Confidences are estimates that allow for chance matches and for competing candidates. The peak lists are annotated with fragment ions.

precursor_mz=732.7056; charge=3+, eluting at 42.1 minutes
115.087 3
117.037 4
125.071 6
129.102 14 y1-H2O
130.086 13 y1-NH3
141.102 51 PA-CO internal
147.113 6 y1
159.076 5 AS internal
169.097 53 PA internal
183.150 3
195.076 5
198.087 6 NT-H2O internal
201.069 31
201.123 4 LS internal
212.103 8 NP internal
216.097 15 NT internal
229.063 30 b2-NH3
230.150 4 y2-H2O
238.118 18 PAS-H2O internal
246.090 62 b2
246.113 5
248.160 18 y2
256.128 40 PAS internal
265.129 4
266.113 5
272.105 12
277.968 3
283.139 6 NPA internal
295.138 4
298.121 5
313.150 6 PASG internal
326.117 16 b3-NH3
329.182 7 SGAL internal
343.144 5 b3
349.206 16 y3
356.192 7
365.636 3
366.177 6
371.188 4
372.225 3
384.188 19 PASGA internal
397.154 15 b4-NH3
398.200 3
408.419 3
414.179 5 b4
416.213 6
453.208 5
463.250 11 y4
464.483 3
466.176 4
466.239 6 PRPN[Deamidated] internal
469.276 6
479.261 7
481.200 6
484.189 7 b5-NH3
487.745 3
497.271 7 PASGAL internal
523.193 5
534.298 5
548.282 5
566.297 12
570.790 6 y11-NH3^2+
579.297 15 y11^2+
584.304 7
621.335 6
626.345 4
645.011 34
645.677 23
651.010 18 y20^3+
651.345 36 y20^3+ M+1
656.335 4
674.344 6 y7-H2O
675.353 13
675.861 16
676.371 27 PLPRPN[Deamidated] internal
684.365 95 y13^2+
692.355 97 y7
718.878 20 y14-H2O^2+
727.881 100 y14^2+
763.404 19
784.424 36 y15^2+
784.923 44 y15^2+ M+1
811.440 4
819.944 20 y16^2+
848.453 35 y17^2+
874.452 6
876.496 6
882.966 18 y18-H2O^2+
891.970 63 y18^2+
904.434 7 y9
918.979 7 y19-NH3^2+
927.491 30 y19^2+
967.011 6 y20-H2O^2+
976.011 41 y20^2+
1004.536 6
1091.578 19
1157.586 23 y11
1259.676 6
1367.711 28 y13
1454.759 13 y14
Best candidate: MNPASGALSPLPRPN[Deamidated]GTANTTK (prob. 99%)
Theoretical neutral mass: 2195.1005 Da | Mass error: -2.5 ppm | Bonds covered: 15 of 21 | Species: Homo sapiens | Neutral mass: 2195.095 Da | Order not shown by the fragments: M1-N2, P10-L11, P12-R13, P14-N15, G16-A18

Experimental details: The origin of the sample is Homo sapiens. The proteins underwent trypsin digestion. The data were collected using HCD fragmentation.